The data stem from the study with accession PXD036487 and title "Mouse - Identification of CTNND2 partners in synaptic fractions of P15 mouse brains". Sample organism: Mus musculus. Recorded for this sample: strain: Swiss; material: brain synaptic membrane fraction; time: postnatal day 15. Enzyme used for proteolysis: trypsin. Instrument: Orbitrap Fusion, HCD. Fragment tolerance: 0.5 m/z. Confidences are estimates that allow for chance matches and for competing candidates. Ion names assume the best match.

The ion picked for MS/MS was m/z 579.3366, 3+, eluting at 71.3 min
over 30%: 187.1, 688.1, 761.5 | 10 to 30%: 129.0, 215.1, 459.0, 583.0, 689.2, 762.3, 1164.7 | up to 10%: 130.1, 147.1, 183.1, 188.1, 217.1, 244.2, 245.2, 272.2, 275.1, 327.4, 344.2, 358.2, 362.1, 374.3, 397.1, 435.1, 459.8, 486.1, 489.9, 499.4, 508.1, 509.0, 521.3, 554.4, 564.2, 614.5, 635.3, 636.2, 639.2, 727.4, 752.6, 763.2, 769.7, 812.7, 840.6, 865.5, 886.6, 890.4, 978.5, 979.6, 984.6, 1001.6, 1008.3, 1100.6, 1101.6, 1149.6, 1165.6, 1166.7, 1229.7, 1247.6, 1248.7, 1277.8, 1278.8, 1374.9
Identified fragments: 129.0 [y1-H2O], 147.1 [y1], 187.1 [a2], 215.1 [b2], 275.1 [y2], 344.2 [b3-H2O], 362.1 [b3], 374.3 [y3], 459.0 [y12³⁺ or b4], 489.9 [y8²⁺], 521.3 [y4], 583.0 [y10²⁺], 639.2 [y11²⁺], 688.1 [y12²⁺], 761.5 [y13²⁺], 865.5 [y7], 978.5 [y8], 979.6 [y8+i], 1100.6 [b10], 1101.6 [b10+i], 1164.7 [y10], 1165.6 [y10+i], 1277.8 [y11], 1278.8 [y11+i]
Best match: TIFPLGELTKDFVKK (99%)
Elemental formula: C83H134N18O22
Mass error: -2.3 ppm
Matched intensity: 65%
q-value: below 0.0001
Taxon: Mus musculus
Residues the ladder does not order: T1-I2, G6-E7, T9-K10